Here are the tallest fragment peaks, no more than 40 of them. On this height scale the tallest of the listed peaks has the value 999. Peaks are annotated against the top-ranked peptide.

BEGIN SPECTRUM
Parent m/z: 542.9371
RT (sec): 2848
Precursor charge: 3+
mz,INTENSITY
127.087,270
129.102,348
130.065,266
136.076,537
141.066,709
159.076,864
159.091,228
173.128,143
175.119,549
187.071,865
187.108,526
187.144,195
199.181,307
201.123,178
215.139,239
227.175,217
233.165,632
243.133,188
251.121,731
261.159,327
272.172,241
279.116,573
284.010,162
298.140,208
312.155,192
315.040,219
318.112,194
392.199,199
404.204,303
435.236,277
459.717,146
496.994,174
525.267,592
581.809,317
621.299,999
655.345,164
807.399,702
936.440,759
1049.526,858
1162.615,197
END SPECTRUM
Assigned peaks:
175.119  y1
272.172  y2
435.236  y3
621.299  y5
807.399  y6
404.204  y6++
936.440  y7
1049.526  y8
525.267  y8++
1162.615  y9
581.809  y9++
655.345  y10++
187.071  b2
318.112  b3
459.717  y7-H2O++
159.076  a2
199.181  internal IL-CO
215.139  internal LE-CO
227.175  internal IL
233.165  internal FI-CO
243.133  internal LE
251.121  internal MF-CO
261.159  internal FI
279.116  internal MF
392.199  internal MFI
136.076  immonium Y
Interpretation: GEMFILEK[+58.0055]GEYPR (likely)
Neutral mass: 1625.789 Da

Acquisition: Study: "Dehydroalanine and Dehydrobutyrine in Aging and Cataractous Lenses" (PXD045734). The sample is from Homo sapiens. The study quantifies dehydroalanine and dehydrobutyrine modifications on human lens proteins as a function of donor age and age-related nuclear cataract. Lenses from donors of different age groups, with or without cataract, were dissected into regions and fractionated by solubility before label-free proteomics. Sample details: material: lens fiber cells; extract: urea-insoluble fraction; lens region: inner nucleus. The peptides come from proteins digested with trypsin. These are HCD spectra acquired on Q Exactive.